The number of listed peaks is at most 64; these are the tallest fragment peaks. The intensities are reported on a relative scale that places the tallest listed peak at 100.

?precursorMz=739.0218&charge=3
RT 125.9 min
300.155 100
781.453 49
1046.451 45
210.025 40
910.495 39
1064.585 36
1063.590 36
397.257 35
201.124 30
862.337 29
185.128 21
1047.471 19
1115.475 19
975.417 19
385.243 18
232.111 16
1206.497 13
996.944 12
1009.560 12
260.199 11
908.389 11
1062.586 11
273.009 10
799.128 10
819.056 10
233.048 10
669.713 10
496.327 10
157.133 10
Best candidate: FFAHDEDLAC(cam)VEGDLVHIK (0.99)
Chemical formula: C99H147N25O31S
Theoretical neutral mass: 2214.0416 Da
Mass error: +0.9 ppm
Intensity explained: 52%
Cleavages seen: 9 of 18
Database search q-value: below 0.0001
Residues whose order the peaks leave open: F1-D7, G13-L15, I18-K19
Explained peaks: y2+ = 260.199, internal DLA = 300.155, y3+ = 397.257, y4+ = 496.327, y7+ = 781.453, b7+ = 862.337, y8+ = 910.495, b8+ = 975.417, y9+ = 1009.560, b9+ = 1046.451, b10+ = 1206.497

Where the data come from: Species in the dataset: Leishmania tarentolae and Trypanosoma cruzi cruzi. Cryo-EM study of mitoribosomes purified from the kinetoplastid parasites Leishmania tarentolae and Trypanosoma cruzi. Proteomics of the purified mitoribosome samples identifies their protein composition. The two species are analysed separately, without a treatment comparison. Enzyme used for proteolysis: trypsin. Run on Q Exactive.